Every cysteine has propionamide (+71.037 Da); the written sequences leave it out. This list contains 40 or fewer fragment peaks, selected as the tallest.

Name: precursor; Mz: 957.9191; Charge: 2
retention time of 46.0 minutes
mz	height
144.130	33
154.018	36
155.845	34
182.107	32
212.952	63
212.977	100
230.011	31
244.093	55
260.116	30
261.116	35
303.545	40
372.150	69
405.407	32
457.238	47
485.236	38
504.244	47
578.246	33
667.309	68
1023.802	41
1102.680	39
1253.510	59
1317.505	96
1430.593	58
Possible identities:
  AGDQIICM[+15.9949]DDVYGGTNR | probable, 90%
Molecular formula: C77H123N23O30S2; Mass error: -0.6 ppm; Matched intensity: 48%; Cleavages seen: 6 of 16; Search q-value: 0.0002
Peak assignments: 504.244 [y5]; 667.309 [y6]; 1317.505 [y11]; 1430.593 [y12]; 244.093 [b3]; 372.150 [b4]; 485.236 [b5]; 1253.510 [y11-CH4SO]; 457.238 [a5]

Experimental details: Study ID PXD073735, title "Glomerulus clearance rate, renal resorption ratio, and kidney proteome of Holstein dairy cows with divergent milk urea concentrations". The sample is from Bos taurus. The sample: strain: German Holstein; material: kidney cortex and medulla; medium: total mixed ration, 15% crude protein. enzyme=trypsin. The spectra were recorded on Q Exactive HF.